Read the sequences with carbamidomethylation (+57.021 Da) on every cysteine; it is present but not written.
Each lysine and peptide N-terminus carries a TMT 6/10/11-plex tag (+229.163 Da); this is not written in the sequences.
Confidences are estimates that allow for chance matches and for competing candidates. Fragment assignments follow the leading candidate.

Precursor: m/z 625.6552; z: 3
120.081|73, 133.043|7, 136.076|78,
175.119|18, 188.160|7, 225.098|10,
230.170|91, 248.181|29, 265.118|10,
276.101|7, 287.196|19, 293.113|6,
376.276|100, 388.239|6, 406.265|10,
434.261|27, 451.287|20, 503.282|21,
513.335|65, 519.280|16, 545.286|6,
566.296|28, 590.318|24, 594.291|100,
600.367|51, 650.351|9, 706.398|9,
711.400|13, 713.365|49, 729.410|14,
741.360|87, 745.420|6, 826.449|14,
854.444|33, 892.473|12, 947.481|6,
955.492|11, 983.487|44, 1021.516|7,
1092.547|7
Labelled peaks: 376.276 -> y1 | 513.335 -> y2 | 600.367 -> y3 | 729.410 -> y4 | 892.473 -> y5 | 1021.516 -> y6 | 434.261 -> b2 | 594.291 -> b3 | 741.360 -> b4 | 854.444 -> b5 | 983.487 -> b6 | 711.400 -> y4-H2O | 406.265 -> a2 | 566.296 -> a3 | 713.365 -> a4 | 826.449 -> a5 | 955.492 -> a6 | 225.098 -> internal SH | 265.118 -> internal EY-CO | 293.113 -> internal EY | 120.081 -> immonium F | 133.043 -> immonium C(cam) | 136.076 -> immonium Y | 230.170 -> intact tag
Rank 1: GFCFLEYESHK - near certain, 99%
Chemical formula: C81[13C]8H129N17[15N]2O23S
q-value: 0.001
Observed mass: 1873.944 Da
Residues whose order the peaks leave open: G1-F2

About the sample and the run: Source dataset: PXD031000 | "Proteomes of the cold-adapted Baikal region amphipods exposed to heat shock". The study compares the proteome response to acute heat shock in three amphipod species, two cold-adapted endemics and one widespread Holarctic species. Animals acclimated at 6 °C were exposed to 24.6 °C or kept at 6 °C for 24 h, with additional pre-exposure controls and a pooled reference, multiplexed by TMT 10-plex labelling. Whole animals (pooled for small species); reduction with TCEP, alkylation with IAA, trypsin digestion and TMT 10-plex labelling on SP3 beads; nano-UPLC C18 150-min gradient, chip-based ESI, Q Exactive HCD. Sample conditions: organism: Eulimnogammarus verrucosus; material: whole body; mixed conditions: heat shock (24.6 °C, 24 h), control 6 °C before and after exposition, pooled reference. Protein digestion was performed with trypsin. Analysis was carried out on Q Exactive. The software merged each recognised isotope cluster into one peak at charge 1.